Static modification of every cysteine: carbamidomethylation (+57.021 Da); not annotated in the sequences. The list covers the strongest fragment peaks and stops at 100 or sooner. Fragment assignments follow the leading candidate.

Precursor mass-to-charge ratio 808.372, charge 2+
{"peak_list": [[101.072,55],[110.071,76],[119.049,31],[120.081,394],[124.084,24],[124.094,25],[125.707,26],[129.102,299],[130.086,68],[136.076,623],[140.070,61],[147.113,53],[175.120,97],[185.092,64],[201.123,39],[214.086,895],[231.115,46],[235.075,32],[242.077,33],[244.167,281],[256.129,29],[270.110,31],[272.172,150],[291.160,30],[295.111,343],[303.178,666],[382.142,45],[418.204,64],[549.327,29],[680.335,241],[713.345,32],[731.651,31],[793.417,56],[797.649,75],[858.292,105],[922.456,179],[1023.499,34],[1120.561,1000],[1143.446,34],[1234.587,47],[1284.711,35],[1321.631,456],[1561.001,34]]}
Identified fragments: 175.120 y1 | 303.178 y2 | 418.204 y3 | 680.335 y5 | 793.417 y6 | 922.456 y7 | 1023.499 y8 | 1120.561 y9 | 1234.587 y10 | 1321.631 y11 | 295.111 b2 | 382.142 b3 | 235.075 internal M[+15.9949]S | 101.072 imm Q | 120.081 imm F | 136.076 imm Y
Putative IDs:
#1 FM[+15.9949]SNPTEIYVDQR (99%)
Modifications: oxidation on M2
Calculated mass: 1614.7348 Da
Intensity explained: 62%
Source protein: RNA helicase (Tb10.70.7730, Q38CI6)
Position in protein: 238-250
Protein's organism: Trypanosoma brucei
Precursor neutral mass: 1614.729 Da
Residues whose order the peaks leave open: F1-M2, Y9-V10

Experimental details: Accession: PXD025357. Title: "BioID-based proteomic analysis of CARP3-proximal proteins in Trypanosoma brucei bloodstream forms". Material from Trypanosoma brucei was analysed. Experimental condition: material: cells; time: bloodstream form. Digestion enzyme: trypsin. MS/MS acquired on Q Exactive. Processing: isotope clusters collapsed and converted to charge 1; other peaks left as measured.